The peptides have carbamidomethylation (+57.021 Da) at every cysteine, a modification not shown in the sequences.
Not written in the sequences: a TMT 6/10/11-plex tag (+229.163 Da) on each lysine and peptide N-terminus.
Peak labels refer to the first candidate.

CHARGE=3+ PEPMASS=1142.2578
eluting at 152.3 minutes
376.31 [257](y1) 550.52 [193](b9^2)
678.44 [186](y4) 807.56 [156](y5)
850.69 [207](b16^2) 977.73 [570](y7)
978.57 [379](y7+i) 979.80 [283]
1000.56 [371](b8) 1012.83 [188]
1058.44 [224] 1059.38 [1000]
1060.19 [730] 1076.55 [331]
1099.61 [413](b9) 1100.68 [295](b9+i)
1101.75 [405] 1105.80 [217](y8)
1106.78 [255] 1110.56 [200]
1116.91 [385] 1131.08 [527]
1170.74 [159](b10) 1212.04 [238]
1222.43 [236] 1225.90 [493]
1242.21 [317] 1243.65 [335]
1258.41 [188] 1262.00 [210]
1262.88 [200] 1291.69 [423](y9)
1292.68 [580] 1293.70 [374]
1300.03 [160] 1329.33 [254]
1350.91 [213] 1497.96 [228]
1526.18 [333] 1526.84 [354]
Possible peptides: {"SPLDGAMVVAASSVQGFSTVWQGLECAAK": 0.90}
Molecular formula: C145[13C]8H244N36[15N]2O46S2
Calculated monoisotopic mass: 3423.7572 Da
Precursor error: -1.7 ppm
Explained intensity: 29%
Cleavages seen: 10 of 28
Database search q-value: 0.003

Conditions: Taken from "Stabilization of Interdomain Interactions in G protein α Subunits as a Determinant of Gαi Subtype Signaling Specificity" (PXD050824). The biological source of the sample is Homo sapiens. For digestion, trypsin was used. MS2 spectra: CID, acquired on Orbitrap Fusion. Low-resolution MS/MS; allow 0.5 m/z on fragment masses.